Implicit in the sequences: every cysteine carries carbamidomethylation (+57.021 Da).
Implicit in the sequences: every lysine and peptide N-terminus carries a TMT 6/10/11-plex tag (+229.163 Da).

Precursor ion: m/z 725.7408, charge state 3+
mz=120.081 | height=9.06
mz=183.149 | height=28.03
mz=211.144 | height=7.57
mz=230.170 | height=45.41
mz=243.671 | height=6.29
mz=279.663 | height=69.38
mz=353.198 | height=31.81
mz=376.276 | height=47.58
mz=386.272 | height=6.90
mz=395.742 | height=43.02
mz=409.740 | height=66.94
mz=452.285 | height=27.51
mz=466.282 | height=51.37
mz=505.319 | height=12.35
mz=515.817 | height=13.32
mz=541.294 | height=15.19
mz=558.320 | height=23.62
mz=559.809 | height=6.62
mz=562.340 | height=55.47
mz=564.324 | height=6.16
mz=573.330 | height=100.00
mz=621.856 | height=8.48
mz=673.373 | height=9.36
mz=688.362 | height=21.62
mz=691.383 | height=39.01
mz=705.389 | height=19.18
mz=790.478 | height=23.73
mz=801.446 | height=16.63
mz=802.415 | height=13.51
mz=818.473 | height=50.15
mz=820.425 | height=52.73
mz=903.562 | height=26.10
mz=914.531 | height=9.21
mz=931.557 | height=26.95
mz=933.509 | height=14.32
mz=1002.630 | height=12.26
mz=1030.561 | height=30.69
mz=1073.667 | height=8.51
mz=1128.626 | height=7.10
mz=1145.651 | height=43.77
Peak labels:
b8^2	573.330
b3^2	279.663
b5^2	409.740
y3	562.340
y5	820.425
b6^2	466.282
b5	818.473
y1	376.276
tag ion	230.170
b8	1145.651
y4	691.383
b4^2	353.198
y7	1030.561
internal PI-28	183.149
b6	931.557
a6	903.562
a5	790.478
b3	558.320
b4-17	688.362
b4	705.389
b5-17	801.446
b3-17	541.294
y6	933.509
y5-18	802.415
b7^2	515.817
y2	505.319
y4-18	673.373
b6-17	914.531
immonium F	120.081
b9^2	621.856
internal PI	211.144
b8-17	1128.626
b1	386.272
b8-18^2	564.324
Assignment: RGDFLIVDPIEEGEK
Confidence: very high, 99%
Other candidates: nothing close
PTMs: only the fixed ones; Explained intensity: 91%; Bonds covered: 13 of 14; From protein: Probable RNA-binding protein EIF1AD (Eif1ad, Q5RKI6); Organism: Rattus norvegicus; Measured neutral mass: 2174.201 Da

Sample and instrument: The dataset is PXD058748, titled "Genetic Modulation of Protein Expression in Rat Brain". Sample species: Rattus norvegicus. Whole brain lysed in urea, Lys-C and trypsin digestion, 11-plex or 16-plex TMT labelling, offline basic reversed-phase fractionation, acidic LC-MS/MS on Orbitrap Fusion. Recorded for this sample: material: whole brain. Proteins were cut into peptides with trypsin. Mass spectrometer: Orbitrap Fusion. Fragmentation method: HCD.